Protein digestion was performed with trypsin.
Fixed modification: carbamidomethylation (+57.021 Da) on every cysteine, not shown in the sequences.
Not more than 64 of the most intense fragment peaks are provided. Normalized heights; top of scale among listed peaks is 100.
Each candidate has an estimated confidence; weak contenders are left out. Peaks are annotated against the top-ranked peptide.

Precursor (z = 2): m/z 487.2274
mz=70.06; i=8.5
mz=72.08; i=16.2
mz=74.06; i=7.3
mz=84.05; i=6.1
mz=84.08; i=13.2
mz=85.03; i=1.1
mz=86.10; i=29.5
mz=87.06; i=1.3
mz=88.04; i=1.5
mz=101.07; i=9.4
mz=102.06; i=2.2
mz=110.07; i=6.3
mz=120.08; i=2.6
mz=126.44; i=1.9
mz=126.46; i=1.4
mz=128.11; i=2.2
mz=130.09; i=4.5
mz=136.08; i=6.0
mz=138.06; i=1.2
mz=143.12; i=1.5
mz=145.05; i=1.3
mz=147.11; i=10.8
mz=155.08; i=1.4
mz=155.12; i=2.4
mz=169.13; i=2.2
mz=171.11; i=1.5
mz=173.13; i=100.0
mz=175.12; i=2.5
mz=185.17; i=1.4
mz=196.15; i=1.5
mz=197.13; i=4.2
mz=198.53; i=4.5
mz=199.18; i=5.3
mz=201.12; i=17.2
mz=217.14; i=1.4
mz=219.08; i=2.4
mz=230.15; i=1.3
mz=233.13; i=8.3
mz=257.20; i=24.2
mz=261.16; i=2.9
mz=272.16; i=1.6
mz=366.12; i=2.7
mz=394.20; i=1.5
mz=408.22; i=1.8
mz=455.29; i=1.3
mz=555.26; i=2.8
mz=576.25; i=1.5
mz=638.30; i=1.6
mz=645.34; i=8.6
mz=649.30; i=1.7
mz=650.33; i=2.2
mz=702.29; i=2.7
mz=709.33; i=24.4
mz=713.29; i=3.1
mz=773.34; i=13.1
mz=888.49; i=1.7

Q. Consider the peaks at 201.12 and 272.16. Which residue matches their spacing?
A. The residue matching the gap of 71.04 is alanine (A), residue mass 71.04.

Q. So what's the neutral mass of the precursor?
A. Evaluating 2 × (m/z − 1.00728) gives 972.440 Da.

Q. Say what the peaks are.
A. y1+ 147.11; y2+ 261.16; y3+ 408.22; y4+ 555.26; y5+ 702.29; y6+ 773.34; b2+ 201.12; b3+ 272.16; b6+ 713.29; y1-NH3+ 130.09; y5-CH4SO+ 638.30; y6-CH4SO+ 709.33; b6-CH4SO+ 649.30; a1+ 74.06; a2+ 173.13; internal VA-CO 143.12; internal VA 171.11; internal AM[Oxidation] 219.08; internal AM[Oxidation]M[Oxidation] 366.12; immonium V 72.08; immonium K-NH3 84.08; immonium N 87.06; immonium F 120.08

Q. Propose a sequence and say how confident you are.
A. TVAM[Oxidation]M[Oxidation]FNK (prob. 99%)

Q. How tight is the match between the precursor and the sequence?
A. Since the calculated m/z is 487.2277, the error works out to -0.6 ppm.

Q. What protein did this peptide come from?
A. Ornithine carbamoyltransferase, mitochondrial (SMACR_02389, A0A8S8ZQK0), residues 82 to 89.

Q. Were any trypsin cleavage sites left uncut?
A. No missed sites.